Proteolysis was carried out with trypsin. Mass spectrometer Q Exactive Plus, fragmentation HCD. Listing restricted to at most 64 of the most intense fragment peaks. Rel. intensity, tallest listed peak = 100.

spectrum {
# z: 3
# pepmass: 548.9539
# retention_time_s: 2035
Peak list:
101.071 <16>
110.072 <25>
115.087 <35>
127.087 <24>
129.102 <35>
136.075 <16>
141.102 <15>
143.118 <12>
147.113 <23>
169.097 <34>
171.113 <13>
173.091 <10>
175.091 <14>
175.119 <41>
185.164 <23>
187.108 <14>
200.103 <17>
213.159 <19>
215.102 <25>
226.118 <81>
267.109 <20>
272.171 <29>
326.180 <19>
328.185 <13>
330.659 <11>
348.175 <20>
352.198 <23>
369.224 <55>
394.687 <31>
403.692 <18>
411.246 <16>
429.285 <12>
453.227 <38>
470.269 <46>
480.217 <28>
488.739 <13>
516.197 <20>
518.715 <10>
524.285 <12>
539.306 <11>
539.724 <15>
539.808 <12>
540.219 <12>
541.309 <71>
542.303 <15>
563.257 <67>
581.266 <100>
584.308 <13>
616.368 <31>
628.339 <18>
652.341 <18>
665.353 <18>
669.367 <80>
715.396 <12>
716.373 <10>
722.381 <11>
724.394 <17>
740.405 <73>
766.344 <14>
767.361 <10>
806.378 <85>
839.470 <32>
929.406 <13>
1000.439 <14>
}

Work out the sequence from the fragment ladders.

The precursor sits at m/z 548.9539 with charge 3+, so the neutral mass is 1643.840 Da.

y series (read from the C-terminus; start 19.018, water plus a proton):
y1 175.119: +156.101 = R
y2 272.171: +97.052 = P
y3 369.224: +97.053 = P
y4 470.269: +101.045 = T
y5 541.309: +71.040 = A
y6 669.367: +128.058 = Q
y7 740.405: +71.038 = A
y8 839.470: +99.065 = V
Delta mass, final y ion to intact peptide (MH+): 805.38 = residues left unassigned

The b ions, taken from the N-terminus, build up from a proton (1.007):
b2 267.109: +266.102 = a mass that would fit E + H
b? 480.217: +213.108 = a mass that would fit G + R, or N + V
b? 581.266: +101.049 = T
b? 806.378: +225.112 = a mass that would fit P + Q

Reading, N- to C-terminus: {266.102}{213.108}T{225.112}VAQATPPR (unresolved stretches are given as masses).

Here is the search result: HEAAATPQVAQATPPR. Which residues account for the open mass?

266.102 Da is HE, whose residues add up to 266.102.
213.108 Da is AAA, whose residues add up to 213.111.
225.112 Da is PQ, whose residues add up to 225.111.
Calculated mass 1643.838 Da; observed 1643.840 Da.

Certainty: 0.99
Ion assignments: y1 175.119, y2 272.171, y3 369.224, y4 470.269, y5 541.309, y6 669.367, y7 740.405, y8 839.470, b2 267.109, b5 480.217, b6 581.266, b8 806.378, b8^2 403.692, b9^2 453.227, y3-NH3 352.198, y5-NH3 524.285, y6-NH3 652.341, y6-H2O^2 326.180, b6-H2O 563.257, b7-H2O^2 330.659, b8-H2O^2 394.687, int(VA-CO) 143.118, int(VA) 171.113, int(AT) 173.091, int(AQ) 200.103, int(PQ) 226.118, imm Q 101.071, imm H 110.072